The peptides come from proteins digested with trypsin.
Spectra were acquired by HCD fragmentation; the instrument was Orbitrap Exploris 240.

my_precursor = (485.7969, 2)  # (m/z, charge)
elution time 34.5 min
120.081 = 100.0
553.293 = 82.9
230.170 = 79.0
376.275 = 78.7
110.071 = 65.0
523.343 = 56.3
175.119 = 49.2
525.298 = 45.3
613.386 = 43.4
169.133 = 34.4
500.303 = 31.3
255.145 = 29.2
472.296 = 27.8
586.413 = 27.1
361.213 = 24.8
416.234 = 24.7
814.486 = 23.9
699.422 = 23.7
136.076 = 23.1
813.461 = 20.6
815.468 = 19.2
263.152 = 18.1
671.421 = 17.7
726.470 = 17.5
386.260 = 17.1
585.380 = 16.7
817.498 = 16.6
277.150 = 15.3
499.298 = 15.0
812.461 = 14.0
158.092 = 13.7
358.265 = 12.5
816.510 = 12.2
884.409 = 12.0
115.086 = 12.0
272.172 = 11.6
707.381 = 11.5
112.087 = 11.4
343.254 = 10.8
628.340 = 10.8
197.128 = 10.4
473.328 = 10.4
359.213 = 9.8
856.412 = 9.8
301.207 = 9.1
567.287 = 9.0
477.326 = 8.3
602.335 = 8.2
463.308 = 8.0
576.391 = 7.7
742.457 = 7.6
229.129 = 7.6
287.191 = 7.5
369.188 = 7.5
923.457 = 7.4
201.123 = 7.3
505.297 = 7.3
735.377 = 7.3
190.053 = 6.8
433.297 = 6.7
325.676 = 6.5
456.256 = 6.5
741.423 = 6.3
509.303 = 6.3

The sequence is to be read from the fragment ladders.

The precursor at m/z 485.7969, charge 2+, has a neutral mass of 969.579 Da.

The y-ion series, read from the C-terminus, with a start of 19.018 (water plus a proton):
y1 175.119: +156.101 = R
y2 272.172: +97.053 = P
y 499.298: +227.126 = possibly A + R, or L/I + N, or Q + V
y 628.340: +129.042 = E
Spacing between the final y ion and MH+: 342.25 = L/I with the terminal +229.16

Reading the b ions from the N-terminus, with a proton (1.007) as the start:
b1 343.254: +342.247 = L/I with the terminal +229.16
b2 472.296: +129.042 = E
b3 585.380: +113.084 = L/I
b 699.422: +114.042 = maybe N, or G + G
Gap from the last b ion to MH+ - H2O: 253.15 = possibly P + R

From these steps alone: (tmt)-LEL[114.042 Da]PR. L is written for L/I.

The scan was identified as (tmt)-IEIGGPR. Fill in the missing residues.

114.042 = GG (calculated 114.043)
Peptide mass: 969.581 Da (calculated).

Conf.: 95%
Annotated peaks: 230.170 is tag ion, 175.119 is y1, 255.145 is y2-NH3, 472.296 is b2, 699.422 is b5, 585.380 is b3, 499.298 is y5, 158.092 is y1-NH3, 272.172 is y2, 112.087 is Imm-R-NH3, 343.254 is b1, 628.340 is y6, 369.188 is y4-NH3
Probably mixed in: (tmt)-AAGALLAR/2 at m/z 486.31, with 500.303 is b4, 613.386 is b5, 671.421 is y7, 726.470 is b6